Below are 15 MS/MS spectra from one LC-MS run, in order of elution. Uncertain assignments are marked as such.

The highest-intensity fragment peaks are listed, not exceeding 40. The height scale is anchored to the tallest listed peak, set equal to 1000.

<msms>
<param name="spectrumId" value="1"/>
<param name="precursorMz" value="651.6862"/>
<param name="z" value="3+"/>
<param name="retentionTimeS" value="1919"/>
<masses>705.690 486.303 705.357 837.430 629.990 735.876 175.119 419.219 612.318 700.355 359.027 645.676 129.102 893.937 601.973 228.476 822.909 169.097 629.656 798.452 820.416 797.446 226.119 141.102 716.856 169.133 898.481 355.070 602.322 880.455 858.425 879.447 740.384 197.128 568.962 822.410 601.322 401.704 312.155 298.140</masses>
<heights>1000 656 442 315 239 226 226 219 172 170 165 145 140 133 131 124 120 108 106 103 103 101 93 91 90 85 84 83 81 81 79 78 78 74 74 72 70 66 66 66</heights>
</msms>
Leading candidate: RHVTDLTGQVVQEGTRR isolated at M+1
Confidence: 45%
Alternative assignments: none of these (55%)
Fragment assignments: 175.119 [y1], 898.481 [y16^2], 880.455 [b8], 705.357 [b6-NH3], 645.676 [precursor-NH3^3]

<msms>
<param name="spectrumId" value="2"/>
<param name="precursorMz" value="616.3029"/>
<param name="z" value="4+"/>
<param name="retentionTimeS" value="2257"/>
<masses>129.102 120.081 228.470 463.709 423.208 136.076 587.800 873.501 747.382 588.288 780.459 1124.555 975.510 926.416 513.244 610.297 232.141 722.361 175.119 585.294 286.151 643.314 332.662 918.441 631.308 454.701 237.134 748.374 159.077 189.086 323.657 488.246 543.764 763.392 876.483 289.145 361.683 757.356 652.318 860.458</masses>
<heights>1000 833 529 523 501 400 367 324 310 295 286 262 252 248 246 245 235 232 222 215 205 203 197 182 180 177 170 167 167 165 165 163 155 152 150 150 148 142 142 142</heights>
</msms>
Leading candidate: SEKPLENGTGFQAQDISGQKN[+0.9840]GR
Confidence: 85%
Alternative assignments: none of these (15%)
Backbone bonds with an ion: 6 of 22
Fragment assignments: 175.119 [y1], 232.141 [y2], 747.382 [y7], 860.458 [y8], 488.246 [y9^2], 587.800 [y11^2], 643.314 [y6-NH3], 543.764 [y10-NH3^2], 189.086 [a2], 120.081 [imm. F]

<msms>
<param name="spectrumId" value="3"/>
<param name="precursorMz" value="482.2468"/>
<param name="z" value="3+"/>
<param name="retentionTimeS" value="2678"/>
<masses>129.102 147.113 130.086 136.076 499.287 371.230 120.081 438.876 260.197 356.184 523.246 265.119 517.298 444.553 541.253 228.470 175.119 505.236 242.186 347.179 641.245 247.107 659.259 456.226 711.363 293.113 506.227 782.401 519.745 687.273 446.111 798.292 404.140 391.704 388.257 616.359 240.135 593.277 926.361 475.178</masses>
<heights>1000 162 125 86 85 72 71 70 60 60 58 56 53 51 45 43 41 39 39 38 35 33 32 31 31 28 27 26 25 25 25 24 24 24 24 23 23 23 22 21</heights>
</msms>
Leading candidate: LKEYEAAVEQLK with an aluminium ion in place of three protons (+23.958 Da); the site is not settled
Confidence: 90%
Fragment assignments: 147.113 [y1], 260.197 [y2], 388.257 [y3], 541.253 [y4], 711.363 [y6], 356.184 [y6^2], 782.401 [y7], 391.704 [y7^2], 456.226 [y8^2], 444.553 [y11^3], 242.186 [b2], 371.230 [b3], 593.277 [b10^2], 129.102 [y1-H2O], 130.086 [y1-NH3], 523.246 [y4-H2O], 347.179 [y6-H2O^2], 136.076 [imm. Y]

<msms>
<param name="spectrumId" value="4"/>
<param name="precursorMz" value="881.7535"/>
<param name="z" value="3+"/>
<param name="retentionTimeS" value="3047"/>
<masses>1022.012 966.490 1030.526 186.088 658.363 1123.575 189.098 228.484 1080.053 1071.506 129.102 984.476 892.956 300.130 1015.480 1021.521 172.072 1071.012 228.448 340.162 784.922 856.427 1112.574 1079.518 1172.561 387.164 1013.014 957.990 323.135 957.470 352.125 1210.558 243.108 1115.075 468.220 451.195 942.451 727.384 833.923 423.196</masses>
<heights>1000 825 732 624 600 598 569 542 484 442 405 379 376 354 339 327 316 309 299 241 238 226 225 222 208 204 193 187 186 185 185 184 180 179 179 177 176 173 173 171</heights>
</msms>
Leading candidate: GGGQSVQFTDIETLKQES[+79.9663]PNGSRK
Confidence: 98%
Backbone bonds with an ion: 8 of 23
Fragment assignments: 658.363 [y6], 1210.558 [y10], 833.923 [y14^2], 1015.480 [y17^2], 1079.518 [y18^2], 1172.561 [y20^2], 172.072 [b3], 300.130 [b4], 387.164 [b5], 129.102 [y1-H2O], 727.384 [y7-H3PO4], 856.427 [y8-H3PO4], 984.476 [y9-H3PO4], 1112.574 [y10-H3PO4], 784.922 [y14-H3PO4^2], 892.956 [y16-H3PO4^2], 966.490 [y17-H3PO4^2], 1030.526 [y18-H3PO4^2], 1071.012 [y18-NH3^2], 1080.053 [y19-H3PO4^2], 1123.575 [y20-H3PO4^2], 468.220 [b6-H2O], 186.088 [internal GQ], 243.108 [internal GGQ], 1071.506 [y18-NH3^2 isotope]

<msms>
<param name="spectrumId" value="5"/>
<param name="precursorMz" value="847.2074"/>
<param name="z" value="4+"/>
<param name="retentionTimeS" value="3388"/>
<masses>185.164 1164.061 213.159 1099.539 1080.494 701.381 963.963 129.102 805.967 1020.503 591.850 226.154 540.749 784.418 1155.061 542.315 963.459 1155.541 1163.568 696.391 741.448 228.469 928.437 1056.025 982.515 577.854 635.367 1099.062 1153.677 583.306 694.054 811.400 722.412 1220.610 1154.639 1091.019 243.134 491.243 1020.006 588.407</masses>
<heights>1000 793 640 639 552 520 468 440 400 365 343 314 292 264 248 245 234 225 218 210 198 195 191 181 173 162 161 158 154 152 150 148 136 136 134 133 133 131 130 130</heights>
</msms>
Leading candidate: IGPKKPLPDHVSIVEPKDEILPTT[+79.9663]PISEQK
Confidence: 85%
Alternative assignments: none of these (15%)
Backbone bonds with an ion: 10 of 29
Fragment assignments: 491.243 [y4], 701.381 [y6], 1080.494 [y9], 540.749 [y9^2], 1220.610 [y21^2], 542.315 [b10^2], 591.850 [b11^2], 635.367 [b12^2], 741.448 [b14^2], 805.967 [b15^2], 694.054 [b19^3], 1153.677 [b21^2], 129.102 [y1-H2O], 784.418 [y7-H3PO4], 982.515 [y9-H3PO4], 583.306 [internal PKDEI], 696.391 [internal PKDEIL]

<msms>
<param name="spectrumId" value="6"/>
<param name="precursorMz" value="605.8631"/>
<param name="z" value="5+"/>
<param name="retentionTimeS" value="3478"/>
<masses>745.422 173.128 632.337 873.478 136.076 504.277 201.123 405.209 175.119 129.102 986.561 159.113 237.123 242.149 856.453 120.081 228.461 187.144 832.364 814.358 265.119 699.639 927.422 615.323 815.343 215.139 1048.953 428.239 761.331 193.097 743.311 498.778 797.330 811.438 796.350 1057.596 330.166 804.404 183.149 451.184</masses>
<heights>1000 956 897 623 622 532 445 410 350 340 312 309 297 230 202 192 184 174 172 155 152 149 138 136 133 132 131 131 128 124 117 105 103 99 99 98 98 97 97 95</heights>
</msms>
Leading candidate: TYADYESVNECM[+15.9949]E[-18.0106]GVCKMYEEHLKR
Confidence: 15%
Alternative assignments: TYADYESVNECME[-18.0106]GVCKM[+15.9949]YEEHLKR (10%); none of these (75%)
These differ only in where the modification sits.
Fragment assignments (best match): 175.119 [y1], 811.438 [y6], 927.422 [y15^2], 1048.953 [y17^2], 699.639 [y17^3], 265.119 [b2], 451.184 [b4], 237.123 [a2], 136.076 [imm. Y]

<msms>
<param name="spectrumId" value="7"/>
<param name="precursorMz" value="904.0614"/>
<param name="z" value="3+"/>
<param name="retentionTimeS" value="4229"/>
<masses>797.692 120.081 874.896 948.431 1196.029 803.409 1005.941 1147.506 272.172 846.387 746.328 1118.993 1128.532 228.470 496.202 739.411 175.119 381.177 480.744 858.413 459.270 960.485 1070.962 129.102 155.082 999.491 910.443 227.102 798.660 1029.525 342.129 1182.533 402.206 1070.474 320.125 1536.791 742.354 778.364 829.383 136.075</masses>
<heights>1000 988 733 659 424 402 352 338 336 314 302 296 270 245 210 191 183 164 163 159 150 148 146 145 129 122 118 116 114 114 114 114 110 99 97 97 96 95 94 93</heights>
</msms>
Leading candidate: DGFPGPEDFGPEENFDASEEAAR[+14.0157]GR
Confidence: 15%
Alternative assignments: DGFPGPEDFGPEENFDASE[+14.0157]EAARGR (10%); DGFPGPEDFGPEENFDASEE[+14.0157]AARGR (10%); none of these (65%)
These differ only in where the modification sits.
Fragment assignments (best match): 175.119 [y1], 960.485 [y9], 480.744 [y9^2], 846.387 [y15^2], 874.896 [y16^2], 948.431 [y17^2], 1005.941 [y18^2], 1070.474 [y19^2], 1118.993 [y20^2], 1147.506 [y21^2], 1196.029 [y22^2], 797.692 [y22^3], 320.125 [b3], 155.082 [internal PG], 227.102 [internal PE], 342.129 [internal PED], 381.177 [internal PGPE], 496.202 [internal PGPED], 120.081 [imm. F]

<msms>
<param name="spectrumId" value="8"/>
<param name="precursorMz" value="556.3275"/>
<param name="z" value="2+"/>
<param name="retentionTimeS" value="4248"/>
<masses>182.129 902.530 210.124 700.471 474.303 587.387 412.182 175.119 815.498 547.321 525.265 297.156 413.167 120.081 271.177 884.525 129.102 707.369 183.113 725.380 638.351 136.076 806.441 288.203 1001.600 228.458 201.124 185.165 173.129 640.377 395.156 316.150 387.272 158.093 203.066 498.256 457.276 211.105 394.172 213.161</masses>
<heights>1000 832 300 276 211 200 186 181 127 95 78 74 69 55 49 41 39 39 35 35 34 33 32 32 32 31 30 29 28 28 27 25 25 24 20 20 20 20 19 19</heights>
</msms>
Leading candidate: no peptide assigned

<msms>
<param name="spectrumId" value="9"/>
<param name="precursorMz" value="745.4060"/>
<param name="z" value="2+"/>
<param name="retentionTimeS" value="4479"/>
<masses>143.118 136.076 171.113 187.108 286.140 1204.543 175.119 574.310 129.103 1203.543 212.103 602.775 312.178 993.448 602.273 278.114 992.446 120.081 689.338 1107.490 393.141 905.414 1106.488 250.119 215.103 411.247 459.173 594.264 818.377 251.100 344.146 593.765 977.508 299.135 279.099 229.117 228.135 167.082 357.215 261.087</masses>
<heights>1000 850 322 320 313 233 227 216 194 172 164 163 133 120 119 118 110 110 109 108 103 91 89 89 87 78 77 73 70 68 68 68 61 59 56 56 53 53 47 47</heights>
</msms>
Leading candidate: VAELVGVEEGFLAR isolated at M+1
Confidence: 35%
Alternative assignments: KESMATGSIPITVR (20%); none of these (45%)
The evidence is split between these peptides.
Fragment assignments (best match): 175.119 [y1], 977.508 [y9], 171.113 [b2], 143.118 [a2], 286.140 [internal GVE], 120.081 [imm. F]

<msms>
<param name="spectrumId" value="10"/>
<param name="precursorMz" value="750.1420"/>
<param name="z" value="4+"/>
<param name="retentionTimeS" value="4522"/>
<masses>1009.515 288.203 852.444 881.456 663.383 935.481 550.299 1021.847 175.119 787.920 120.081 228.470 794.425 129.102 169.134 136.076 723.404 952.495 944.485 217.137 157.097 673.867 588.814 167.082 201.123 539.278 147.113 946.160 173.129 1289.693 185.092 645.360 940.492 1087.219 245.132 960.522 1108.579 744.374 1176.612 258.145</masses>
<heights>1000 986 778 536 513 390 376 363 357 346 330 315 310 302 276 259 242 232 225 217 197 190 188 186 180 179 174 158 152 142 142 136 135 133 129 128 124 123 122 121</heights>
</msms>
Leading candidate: IMQEKNPVHVIGVEEPSVGASMLFDIR isolated at M+2
Confidence: 99%
Backbone bonds with an ion: 19 of 26
Fragment assignments: 175.119 [y1], 288.203 [y2], 550.299 [y4], 663.383 [y5], 794.425 [y6], 881.456 [y7], 952.495 [y8], 1009.515 [y9], 1108.579 [y10], 245.132 [b2], 744.374 [b6], 940.492 [b8], 539.278 [b9^2], 1176.612 [b10], 588.814 [b10^2], 1289.693 [b11], 645.360 [b11^2], 673.867 [b12^2], 723.404 [b13^2], 787.920 [b14^2], 852.444 [b15^2], 944.485 [b17^2], 217.137 [a2], 129.102 [internal GV-CO], 157.097 [internal GV], 167.082 [internal PS-H2O], 185.092 [internal PS], 258.145 [internal EK], 120.081 [imm. F]

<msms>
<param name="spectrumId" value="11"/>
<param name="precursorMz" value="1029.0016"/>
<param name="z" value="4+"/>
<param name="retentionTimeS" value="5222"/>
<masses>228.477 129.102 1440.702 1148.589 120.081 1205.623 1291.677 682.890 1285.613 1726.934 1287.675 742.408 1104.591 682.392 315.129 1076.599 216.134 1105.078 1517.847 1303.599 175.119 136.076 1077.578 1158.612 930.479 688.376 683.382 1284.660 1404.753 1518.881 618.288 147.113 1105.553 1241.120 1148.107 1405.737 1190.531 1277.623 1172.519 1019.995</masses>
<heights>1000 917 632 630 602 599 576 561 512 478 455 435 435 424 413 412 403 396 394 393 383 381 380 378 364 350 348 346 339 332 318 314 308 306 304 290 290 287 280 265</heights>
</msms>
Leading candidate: LESKPSN[+0.9840]GDSSSINQSADSGGTDNFVLISQLKEEVMSLK
Confidence: 75%
Alternative assignments: none of these (25%)
Fragment assignments: 147.113 [y1], 1076.599 [y9], 1291.677 [y11], 1404.753 [y12], 1517.847 [y13], 1104.591 [y20^2], 1148.107 [y21^2], 1205.623 [y22^2], 1241.120 [y23^2], 1284.660 [y24^2], 1190.531 [b12], 1303.599 [b13], 129.102 [y1-H2O], 688.376 [y6-H2O], 1172.519 [b12-H2O], 1285.613 [b13-H2O], 120.081 [imm. F]

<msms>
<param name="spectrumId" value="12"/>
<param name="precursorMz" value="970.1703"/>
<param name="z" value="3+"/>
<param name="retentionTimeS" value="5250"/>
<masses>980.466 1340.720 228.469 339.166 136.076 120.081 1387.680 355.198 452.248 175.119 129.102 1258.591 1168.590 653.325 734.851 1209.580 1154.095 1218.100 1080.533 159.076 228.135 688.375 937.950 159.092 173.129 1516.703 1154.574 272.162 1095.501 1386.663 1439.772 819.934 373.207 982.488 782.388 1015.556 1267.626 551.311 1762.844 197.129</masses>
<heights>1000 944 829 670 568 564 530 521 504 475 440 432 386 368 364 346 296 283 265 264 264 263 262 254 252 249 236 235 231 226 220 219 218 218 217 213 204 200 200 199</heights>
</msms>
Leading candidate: ILDGHFVSPMAHYVPDIMPIESVIAR isolated at M+1
Confidence: 60%
Alternative assignments: none of these (40%)
Fragment assignments: 175.119 [y1], 1015.556 [y9], 1340.720 [y12], 1439.772 [y13], 1168.590 [b11], 653.325 [b12^2], 734.851 [b13^2], 937.950 [b17-H2O^2], 120.081 [imm. F], 136.076 [imm. Y]

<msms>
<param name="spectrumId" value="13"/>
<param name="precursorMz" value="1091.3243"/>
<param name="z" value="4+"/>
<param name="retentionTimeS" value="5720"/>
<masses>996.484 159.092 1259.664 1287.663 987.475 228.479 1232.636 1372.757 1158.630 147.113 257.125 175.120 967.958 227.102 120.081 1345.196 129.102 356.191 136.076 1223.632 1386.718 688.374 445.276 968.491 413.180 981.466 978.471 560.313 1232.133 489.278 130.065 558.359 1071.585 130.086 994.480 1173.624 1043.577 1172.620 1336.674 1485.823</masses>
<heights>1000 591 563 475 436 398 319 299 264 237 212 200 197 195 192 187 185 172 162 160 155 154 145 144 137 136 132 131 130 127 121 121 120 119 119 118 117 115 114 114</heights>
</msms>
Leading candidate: QQVPFAKPLPTFAKPTAEPGQDNPEWLISEDWALLQAVK isolated at M+2
Confidence: 90%
Backbone bonds with an ion: 12 of 38
Fragment assignments: 147.113 [y1], 445.276 [y4], 558.359 [y5], 1043.577 [y9], 1172.620 [y10], 1259.664 [y11], 1372.757 [y12], 1485.823 [y13], 257.125 [b2], 356.191 [b3], 1232.133 [b23^2], 1345.196 [b25^2], 129.102 [y1-H2O], 130.086 [y1-NH3], 1223.632 [b23-NH3^2], 1336.674 [b25-NH3^2], 413.180 [internal PEW], 120.081 [imm. F], 159.092 [imm. W], 1173.624 [y10 isotope], 1232.636 [b23^2 isotope]

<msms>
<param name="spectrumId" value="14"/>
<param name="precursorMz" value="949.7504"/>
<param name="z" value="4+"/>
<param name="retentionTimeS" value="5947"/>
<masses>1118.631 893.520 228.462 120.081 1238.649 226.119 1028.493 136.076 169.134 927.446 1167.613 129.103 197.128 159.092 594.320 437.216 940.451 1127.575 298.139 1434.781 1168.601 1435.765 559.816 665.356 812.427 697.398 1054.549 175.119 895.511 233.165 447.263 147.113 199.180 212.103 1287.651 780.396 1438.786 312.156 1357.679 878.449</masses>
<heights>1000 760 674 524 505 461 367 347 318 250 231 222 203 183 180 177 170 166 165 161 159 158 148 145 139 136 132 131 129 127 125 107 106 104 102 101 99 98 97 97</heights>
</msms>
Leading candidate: IFQLSEAHGALAPVYGTEVLDFCTLPQPVASPIGPR isolated at M+2
Confidence: 90%
Backbone bonds with an ion: 9 of 35
Fragment assignments: 175.119 [y1], 697.398 [y7], 893.520 [y9], 447.263 [y9^2], 1118.631 [y11], 559.816 [y11^2], 1435.765 [y14], 1167.613 [b11], 1238.649 [b12], 1434.781 [b14], 878.449 [b17^2], 233.165 [a2], 169.134 [internal PV-CO], 197.128 [internal PV], 226.119 [internal PQ], 120.081 [imm. F], 136.076 [imm. Y]

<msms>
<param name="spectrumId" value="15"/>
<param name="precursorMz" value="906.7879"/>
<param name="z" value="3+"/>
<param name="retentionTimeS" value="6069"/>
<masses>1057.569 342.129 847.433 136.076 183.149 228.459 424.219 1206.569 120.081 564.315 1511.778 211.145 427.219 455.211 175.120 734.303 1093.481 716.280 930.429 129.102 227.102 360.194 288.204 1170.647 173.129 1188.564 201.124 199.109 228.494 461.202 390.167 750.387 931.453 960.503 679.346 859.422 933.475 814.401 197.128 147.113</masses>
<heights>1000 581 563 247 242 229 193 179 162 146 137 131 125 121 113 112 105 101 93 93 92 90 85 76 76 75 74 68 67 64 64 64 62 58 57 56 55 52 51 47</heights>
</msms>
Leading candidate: EGSPYEAPVYIPEDIPIPADFELR isolated at M+1
Confidence: 99%
Backbone bonds with an ion: 13 of 23
Fragment assignments: 175.120 [y1], 288.204 [y2], 564.315 [y4], 679.346 [y5], 750.387 [y6], 847.433 [y7], 424.219 [y7^2], 960.503 [y8], 1057.569 [y9], 1170.647 [y10], 1511.778 [y13], 734.303 [b7], 930.429 [b9], 1093.481 [b10], 1206.569 [b11], 716.280 [b7-H2O], 1188.564 [b11-H2O], 183.149 [internal IP-CO], 197.128 [internal PV], 199.109 [internal PE-CO], 211.145 [internal IP], 227.102 [internal PE], 342.129 [internal PED], 360.194 [internal PVY], 390.167 [internal PYE], 455.211 [internal IPED], 461.202 [internal PYEA], 120.081 [imm. F], 136.076 [imm. Y]

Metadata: Organism: Homo sapiens. Experimental condition: strain: HEK-293T; material: nuclear extract; extract: mNeonGreen-Trap immunoprecipitation. Cleavage enzyme: trypsin. MS instrument: Orbitrap Exploris 480 | fragmentation: HCD.